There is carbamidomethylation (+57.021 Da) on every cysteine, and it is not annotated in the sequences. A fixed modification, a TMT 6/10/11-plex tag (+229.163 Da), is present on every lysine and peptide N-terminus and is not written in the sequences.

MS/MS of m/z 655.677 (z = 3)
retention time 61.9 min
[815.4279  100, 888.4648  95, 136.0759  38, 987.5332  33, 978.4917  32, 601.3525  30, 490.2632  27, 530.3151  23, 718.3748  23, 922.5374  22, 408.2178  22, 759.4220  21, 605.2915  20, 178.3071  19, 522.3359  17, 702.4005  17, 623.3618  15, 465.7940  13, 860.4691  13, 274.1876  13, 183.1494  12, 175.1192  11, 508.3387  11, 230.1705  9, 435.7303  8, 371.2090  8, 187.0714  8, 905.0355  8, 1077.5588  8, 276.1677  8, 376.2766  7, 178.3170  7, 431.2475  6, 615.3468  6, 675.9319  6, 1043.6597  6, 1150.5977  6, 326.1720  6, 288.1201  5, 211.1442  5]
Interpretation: NSVATGEVYPLDSEVR
Probability: 99%
Formula: C82[13C]4H138N21[15N]O30; Share of listed intensity explained: 78%; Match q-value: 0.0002; Observed mass: 1964.009 Da; Stretches of unproven order: N1-S2, S13-E14
Peaks accounted for: 136.0759 [imm Y]; 175.1192 [y1]; 183.1494 [internal-PL-CO]; 187.0714 [internal-GE]; 211.1442 [internal-PL]; 230.1705 [cleaved tag]; 274.1876 [y2]; 288.1201 [internal-TGE]; 326.1720 [internal-PLD]; 408.2178 [y7 2+]; 431.2475 [b2]; 490.2632 [y4]; 530.3151 [b3]; 601.3525 [b4]; 605.2915 [y5]; 702.4005 [b5]; 718.3748 [y6]; 759.4220 [b6]; 815.4279 [y7]; 860.4691 [a7]; 888.4648 [b7]; 978.4917 [y8]; 987.5332 [b8]; 1077.5588 [y9]; 1150.5977 [b9]

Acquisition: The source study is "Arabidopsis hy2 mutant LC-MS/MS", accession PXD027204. The analysed material came from Arabidopsis thaliana. Conditions of this sample: strain: Col-4; material: seedlings; genotype: wild type; medium: half-strength Murashige and Skoog, 1% sucrose, agar; fraction: 5. Protease for the digest: trypsin. Tandem mass spectra were obtained on Orbitrap Fusion Lumos by means of HCD fragmentation.